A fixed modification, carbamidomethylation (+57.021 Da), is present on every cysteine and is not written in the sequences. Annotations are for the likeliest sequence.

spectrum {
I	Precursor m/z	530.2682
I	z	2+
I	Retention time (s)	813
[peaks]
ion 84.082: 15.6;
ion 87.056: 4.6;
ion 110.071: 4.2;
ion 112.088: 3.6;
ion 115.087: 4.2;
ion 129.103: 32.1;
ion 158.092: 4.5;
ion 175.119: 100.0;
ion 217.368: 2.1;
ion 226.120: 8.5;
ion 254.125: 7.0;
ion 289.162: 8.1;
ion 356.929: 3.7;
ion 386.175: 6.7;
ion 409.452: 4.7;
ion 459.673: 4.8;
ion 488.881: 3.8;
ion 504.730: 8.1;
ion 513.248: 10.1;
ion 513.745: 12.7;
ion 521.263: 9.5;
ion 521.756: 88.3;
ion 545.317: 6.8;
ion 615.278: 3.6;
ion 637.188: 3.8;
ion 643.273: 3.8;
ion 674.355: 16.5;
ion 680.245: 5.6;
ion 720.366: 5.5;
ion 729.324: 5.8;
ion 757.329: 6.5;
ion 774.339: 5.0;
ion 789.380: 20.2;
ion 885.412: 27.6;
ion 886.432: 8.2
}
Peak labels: y1 +R (175.119); y5 (545.317); y6 +E (674.355); y7 +D (789.380); b3 +NRD (386.175); b6 +EGA (643.273); b7 +N (757.329); b8 +K (885.412); y1-NH3 (158.092); b2-NH3 (254.125); a1 (87.056); a6 (615.278); a7 (729.324); precursor-H2O++ (521.263); precursor-NH3++ (521.756); K-NH3 immonium (84.082); R-NH3 immonium (112.088)
Suggested sequence: NRDEGANKR
Reliability: secure, 99%
Formula: C40H70N18O16; Intensity explained: 71%; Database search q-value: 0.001; Protein match: EIF3-interacting protein-like protein (LMXM_36_0250, E9ASE2); Protein positions: 480-488; Neutral mass: 1058.522 Da; Order taken from the database: N1-R2, G5-A6

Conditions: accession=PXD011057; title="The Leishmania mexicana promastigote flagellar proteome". The sample comes from Leishmania mexicana MHOM/GT/2001/U1103. Sample conditions: run type: fraction series; time: promastigote stage; material: deflagellated cell bodies; extract: detergent-soluble (1% octylglucoside supernatant); fraction: gel slice 3. The enzyme used for digestion was trypsin. Tandem mass spectra were obtained on Q Exactive.